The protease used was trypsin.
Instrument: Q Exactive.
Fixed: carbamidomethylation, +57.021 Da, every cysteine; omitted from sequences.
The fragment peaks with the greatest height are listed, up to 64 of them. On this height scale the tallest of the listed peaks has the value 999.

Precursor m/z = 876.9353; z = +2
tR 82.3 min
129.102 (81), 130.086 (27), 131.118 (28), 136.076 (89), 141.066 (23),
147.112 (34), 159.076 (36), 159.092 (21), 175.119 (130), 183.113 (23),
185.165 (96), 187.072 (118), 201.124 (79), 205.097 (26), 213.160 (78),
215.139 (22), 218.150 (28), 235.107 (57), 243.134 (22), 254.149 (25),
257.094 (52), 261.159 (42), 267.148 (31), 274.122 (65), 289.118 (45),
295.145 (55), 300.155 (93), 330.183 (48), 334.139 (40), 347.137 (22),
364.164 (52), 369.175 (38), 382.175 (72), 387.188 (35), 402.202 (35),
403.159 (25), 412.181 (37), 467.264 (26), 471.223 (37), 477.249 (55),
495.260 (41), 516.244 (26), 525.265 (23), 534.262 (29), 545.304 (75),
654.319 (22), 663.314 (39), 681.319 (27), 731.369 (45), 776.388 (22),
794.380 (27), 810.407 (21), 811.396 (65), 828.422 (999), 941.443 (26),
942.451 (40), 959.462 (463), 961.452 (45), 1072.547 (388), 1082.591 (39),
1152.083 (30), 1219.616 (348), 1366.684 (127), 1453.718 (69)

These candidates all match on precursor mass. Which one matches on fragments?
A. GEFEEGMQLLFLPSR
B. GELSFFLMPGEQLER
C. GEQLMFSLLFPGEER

B = GELSFFLMPGEQLER.

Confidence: 99%
Ion assignments: 159.076 [a2], 175.119 [y1], 183.113 [internal-LS-H2O], 187.072 [b2], 201.124 [internal-LS], 215.139 [internal-EL-CO], 235.107 [internal-SF], 243.134 [internal-EL], 261.159 [internal-FL], 267.148 [internal-FF-CO], 295.145 [internal-FF], 300.155 [b3], 364.164 [internal-SFF-H2O], 369.175 [b4-H2O], 382.175 [internal-SFF], 387.188 [b4], 412.181 [internal-PGEQ], 495.260 [internal-LSFF], 516.244 [b5-H2O], 525.265 [internal-PGEQL], 534.262 [b5], 545.304 [y4], 663.314 [b6-H2O], 681.319 [b6], 731.369 [y6], 810.407 [y7-H2O], 811.396 [y7-NH3], 828.422 [y7], 959.462 [y8], 1072.547 [y9], 1219.616 [y10], 1366.684 [y11], 1453.718 [y12]